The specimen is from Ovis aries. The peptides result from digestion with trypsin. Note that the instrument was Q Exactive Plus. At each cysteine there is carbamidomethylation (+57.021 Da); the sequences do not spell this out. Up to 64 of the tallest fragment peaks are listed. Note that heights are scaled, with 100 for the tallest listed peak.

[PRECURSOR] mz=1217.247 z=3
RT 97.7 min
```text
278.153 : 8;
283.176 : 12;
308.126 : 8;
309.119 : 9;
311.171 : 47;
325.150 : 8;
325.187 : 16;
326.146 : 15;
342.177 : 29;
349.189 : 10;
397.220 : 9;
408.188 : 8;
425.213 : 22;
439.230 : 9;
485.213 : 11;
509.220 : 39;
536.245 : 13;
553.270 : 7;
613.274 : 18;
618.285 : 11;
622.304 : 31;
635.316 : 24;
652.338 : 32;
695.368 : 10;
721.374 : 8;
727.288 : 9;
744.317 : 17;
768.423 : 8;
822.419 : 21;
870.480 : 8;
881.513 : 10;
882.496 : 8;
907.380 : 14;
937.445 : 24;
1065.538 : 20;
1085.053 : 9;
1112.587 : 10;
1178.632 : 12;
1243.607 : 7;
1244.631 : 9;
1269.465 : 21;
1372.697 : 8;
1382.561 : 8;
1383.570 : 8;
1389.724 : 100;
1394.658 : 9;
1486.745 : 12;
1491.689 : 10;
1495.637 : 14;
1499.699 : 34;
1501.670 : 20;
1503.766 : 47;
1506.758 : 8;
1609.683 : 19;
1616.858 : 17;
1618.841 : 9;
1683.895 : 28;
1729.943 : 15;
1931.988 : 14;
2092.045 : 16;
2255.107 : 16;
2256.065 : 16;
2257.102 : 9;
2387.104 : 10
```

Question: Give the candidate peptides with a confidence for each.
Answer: NLNPNVPNLCQMYCSDLLNPNLKDTVICAMK
Chance of being right: 99%
Not ruled out: n/a

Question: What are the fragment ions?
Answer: 1389.724 is y_12+; 311.171 is int(PNV); 1503.766 is y_13+; 509.220 is y_4+; 1499.699 is y_25++; 652.338 is b_6+; 622.304 is y_5+; 342.177 is b_3+; 937.445 is y_8+; 635.316 is b_6-NH3+; 425.213 is int(NPNV); 822.419 is y_7+; 1065.538 is y_9+; 613.274 is int(PNLCQ); 1616.858 is y_14+; 744.317 is int(PNLCQM); 2255.107 is y_19+; 2092.045 is y_18+; 325.187 is int(LNP); 1729.943 is y_15+; 326.146 is int(NPN); 1931.988 is y_17+; 536.245 is b_5-NH3+; 1486.745 is y_13-NH3+; 1178.632 is y_10+; 349.189 is y_3+; 695.368 is y_12++; 439.230 is b_4+; 325.150 is b_3-NH3+; 278.153 is y_2+; 721.374 is y_6+; 1372.697 is y_12-NH3+; 553.270 is b_5+

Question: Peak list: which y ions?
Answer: y2, y3, y4, y5, y6, y7, y8, y9, y10, y12, y13, y14, y15, y17, y18, y19 and y25.

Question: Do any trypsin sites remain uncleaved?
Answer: Uncut after K23; total 1.

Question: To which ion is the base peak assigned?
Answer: The peak at m/z 1389.724 belongs to y_12+, i.e. the last 12 residues (PNLKDTVICAMK), charge 1+.

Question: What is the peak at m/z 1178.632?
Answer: The ion observed at m/z 1178.632 is y_10+. It represents the last 10 residues (LKDTVICAMK), charge 1+.